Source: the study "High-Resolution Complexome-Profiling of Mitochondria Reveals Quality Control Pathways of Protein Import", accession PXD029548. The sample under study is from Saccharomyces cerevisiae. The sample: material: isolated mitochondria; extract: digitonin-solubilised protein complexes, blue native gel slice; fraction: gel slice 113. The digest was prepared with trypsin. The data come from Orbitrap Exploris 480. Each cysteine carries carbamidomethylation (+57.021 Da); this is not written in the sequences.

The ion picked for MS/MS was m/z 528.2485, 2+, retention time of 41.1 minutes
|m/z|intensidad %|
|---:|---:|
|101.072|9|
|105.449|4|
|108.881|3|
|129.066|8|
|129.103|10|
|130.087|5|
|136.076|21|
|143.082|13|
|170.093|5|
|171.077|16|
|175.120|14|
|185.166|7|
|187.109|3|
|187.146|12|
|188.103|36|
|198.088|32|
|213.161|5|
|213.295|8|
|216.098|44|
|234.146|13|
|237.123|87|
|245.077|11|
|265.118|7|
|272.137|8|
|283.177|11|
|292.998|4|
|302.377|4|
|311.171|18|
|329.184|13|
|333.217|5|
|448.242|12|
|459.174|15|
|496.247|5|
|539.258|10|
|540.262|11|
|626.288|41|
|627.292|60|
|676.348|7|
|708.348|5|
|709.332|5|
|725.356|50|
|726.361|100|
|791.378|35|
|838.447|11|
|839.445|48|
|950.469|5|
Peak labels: y2 = 234.146 | y3 = 333.217 | y4 = 448.242 | y6 = 676.348 | y7 = 791.378 | b2 = 265.118 | y1-H2O = 129.103 | y1-NH3 = 130.087 | a2 = 237.123 | internal DEVD = 459.174 | immonium Y = 136.076
Peptide: TYDEVDVSK (0.99)
Formula: C45H70N10O19; Mass error: +0.5 ppm; Share of listed intensity explained: 25%; Bond coverage: 5 of 8; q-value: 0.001; Source protein: Mitochondrial chaperone TCM62 (TCM62, P38228); Organism: Saccharomyces cerevisiae; Residues the ladder does not order: T1-Y2, E4-V5, S8-K9